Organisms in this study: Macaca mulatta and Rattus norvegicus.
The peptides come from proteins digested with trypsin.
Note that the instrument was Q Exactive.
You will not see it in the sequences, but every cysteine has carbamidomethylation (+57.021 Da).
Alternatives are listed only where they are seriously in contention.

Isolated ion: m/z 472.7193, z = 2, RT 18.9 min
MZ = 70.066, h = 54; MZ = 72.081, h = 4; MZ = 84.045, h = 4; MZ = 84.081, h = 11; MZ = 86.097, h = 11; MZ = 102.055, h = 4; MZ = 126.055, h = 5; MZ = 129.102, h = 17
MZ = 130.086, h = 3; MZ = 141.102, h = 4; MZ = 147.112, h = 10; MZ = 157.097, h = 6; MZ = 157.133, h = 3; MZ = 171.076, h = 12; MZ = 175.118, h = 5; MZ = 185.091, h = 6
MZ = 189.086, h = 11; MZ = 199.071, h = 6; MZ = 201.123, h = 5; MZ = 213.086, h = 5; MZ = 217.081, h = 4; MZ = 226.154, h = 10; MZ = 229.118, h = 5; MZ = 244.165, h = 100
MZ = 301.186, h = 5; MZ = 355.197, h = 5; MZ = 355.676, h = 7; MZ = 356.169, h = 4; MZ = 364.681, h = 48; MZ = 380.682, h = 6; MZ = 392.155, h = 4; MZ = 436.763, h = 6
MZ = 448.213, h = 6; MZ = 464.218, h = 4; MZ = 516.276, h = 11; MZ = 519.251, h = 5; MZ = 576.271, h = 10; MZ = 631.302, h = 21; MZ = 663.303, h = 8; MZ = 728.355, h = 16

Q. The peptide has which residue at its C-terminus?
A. Lysine, symbol K.

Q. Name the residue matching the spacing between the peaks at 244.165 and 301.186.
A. Here the gap is 57.021, a match for glycine (G) with its residue mass of 57.021.

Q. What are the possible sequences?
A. ESPDTNGPK
Confidence in the match: 99%
Could also be: -

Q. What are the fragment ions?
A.
147.112  y1
244.165  y2
301.186  y3
516.276  y5
631.302  y6
728.355  y7
364.681  y7 2+
217.081  b2
129.102  y1-H2O
130.086  y1-NH3
226.154  y2-H2O
355.676  y7-H2O 2+
356.169  y7-NH3 2+
199.071  b2-H2O
102.055  a1
189.086  a2
157.097  internal SP-CO
185.091  internal SP
213.086  internal PD
70.066  Imm-P
84.045  Imm-E-H2O
84.081  Imm-K-NH3

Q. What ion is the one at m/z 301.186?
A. The identity of the m/z 301.186 peak is y3: the last 3 residues (GPK), charge 1+.

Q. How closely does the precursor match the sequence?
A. Calculated m/z: 472.7196; error: -0.7 ppm.

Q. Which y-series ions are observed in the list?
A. y1, y2, y3, y5, y6 and y7.

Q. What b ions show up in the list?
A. b2.